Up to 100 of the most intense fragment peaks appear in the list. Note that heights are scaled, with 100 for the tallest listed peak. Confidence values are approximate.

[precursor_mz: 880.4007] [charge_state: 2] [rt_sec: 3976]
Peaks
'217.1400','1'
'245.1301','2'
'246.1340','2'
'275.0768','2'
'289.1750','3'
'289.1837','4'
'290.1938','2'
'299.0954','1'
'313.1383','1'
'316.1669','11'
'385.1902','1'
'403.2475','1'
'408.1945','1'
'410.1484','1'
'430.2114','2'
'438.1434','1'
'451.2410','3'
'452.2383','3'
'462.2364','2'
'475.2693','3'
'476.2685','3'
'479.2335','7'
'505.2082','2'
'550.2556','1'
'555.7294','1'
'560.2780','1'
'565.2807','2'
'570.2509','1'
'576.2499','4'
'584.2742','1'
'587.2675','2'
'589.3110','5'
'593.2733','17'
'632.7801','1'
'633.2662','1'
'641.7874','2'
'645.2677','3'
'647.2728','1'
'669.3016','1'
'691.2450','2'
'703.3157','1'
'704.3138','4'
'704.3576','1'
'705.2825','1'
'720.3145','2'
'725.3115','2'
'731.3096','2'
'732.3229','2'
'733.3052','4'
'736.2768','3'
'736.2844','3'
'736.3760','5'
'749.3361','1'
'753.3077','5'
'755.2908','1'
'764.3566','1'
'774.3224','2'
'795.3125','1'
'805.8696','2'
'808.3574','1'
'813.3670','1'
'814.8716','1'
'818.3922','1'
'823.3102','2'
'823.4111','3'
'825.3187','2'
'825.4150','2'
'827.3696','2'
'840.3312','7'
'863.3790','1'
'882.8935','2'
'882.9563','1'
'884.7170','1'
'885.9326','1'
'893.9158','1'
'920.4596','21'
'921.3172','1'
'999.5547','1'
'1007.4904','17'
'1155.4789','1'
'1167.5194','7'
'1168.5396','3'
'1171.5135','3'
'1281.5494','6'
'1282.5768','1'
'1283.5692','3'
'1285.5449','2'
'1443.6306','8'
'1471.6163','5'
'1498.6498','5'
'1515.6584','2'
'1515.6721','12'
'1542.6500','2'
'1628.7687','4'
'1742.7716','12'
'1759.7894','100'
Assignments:
289.18 y3 +AAK
475.27 y4 +W
589.31 y5 +N
736.38 y6 +F
823.41 y7 +S
920.46 y8 +P
1007.49 y9 +S
1167.52 y10 +C(+57.02)
584.27 y10++
1281.55 y11 +N
1515.67 y13 +AY
1628.77 y14 +L
814.87 y14++
245.13 b2 +ML
316.17 b3 +A
479.23 b4 +Y
593.27 b5 +N
753.31 b6 +C(+57.02)
840.33 b7 +S
1171.51 b10 +PSF
1285.54 b11 +N
1471.62 b12 +W
1542.65 b13 +A
632.78 y11-NH3++
1498.65 y13-NH3
749.34 y13-H2O++
805.87 y14-H2O++
576.25 b5-NH3
736.28 b6-NH3
823.31 b7-NH3
217.14 a2
565.28 a5
725.31 a6
1759.79 parent
438.14 internal YNC(+57.02)
462.24 internal LAYN
703.32 internal PSFNWA
Rank 1: MLAYNC(+57.02)SPSFNWAAK - 99%
Modifications: carbamidomethylation on C6; Intensity explained: 70%; Backbone bonds with an ion: 13 of 14; Measured neutral mass: 1758.787 Da

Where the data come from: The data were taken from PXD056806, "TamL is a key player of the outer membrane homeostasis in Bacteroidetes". Biological source: Flavobacterium johnsoniae. The sample: medium: CYE medium. Protein cleavage by trypsin. The spectra were recorded on timsTOF Pro.